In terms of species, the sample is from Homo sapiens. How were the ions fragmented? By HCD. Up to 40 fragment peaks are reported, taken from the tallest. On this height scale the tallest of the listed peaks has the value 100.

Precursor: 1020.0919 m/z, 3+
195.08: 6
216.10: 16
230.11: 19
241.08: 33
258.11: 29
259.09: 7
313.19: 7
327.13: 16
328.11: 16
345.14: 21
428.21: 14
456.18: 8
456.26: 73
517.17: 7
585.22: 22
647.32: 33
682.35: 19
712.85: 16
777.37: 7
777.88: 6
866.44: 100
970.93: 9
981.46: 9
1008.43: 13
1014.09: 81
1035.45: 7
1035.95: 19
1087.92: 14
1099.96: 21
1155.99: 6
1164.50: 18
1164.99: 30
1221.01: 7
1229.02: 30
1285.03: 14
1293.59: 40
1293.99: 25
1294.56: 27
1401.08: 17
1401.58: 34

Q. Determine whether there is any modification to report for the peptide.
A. No.

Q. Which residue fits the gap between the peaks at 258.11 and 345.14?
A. Taking the difference yields 87.03, in agreement with serine (S), residue mass 87.03.

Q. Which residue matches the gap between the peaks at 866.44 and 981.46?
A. Observed 115.02, residue mass 115.03, matched to aspartate (D).

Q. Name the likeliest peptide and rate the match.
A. {"QESQEEEEEEEEEMPSKDPSPEPPSR": "99%"}

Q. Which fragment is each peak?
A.
- 456.26: y4
- 682.35: y6
- 866.44: y8
- 981.46: y9
- 647.32: y12^2+
- 712.85: y13^2+
- 777.37: y14^2+
- 970.93: y17^2+
- 1035.45: y18^2+
- 1099.96: y19^2+
- 1164.50: y20^2+
- 1229.02: y21^2+
- 1401.08: y24^2+
- 258.11: b2
- 345.14: b3
- 1155.99: y20-17^2+
- 1285.03: y22-17^2+
- 241.08: b2-17
- 327.13: b3-18
- 328.11: b3-17
- 456.18: b4-17
- 585.22: b5-17
- 1087.92: b18-18^2+
- 230.11: a2
- 1014.09: precursor-18^3+
- 216.10: internal-SQ
- 259.09: internal-EE
- 313.19: internal-PSK
- 428.21: internal-PSKD
- 517.17: internal-EEEE
- 1401.58: y24^2+ 13C

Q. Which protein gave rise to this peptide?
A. Prolyl 3-hydroxylase 3 (P3H3, Q8IVL6), residues 692 to 717.

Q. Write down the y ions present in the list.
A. y4, y6, y8, y9, y12, y13, y14, y17, y18, y19, y20, y21 and y24.

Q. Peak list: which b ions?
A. b2 and b3.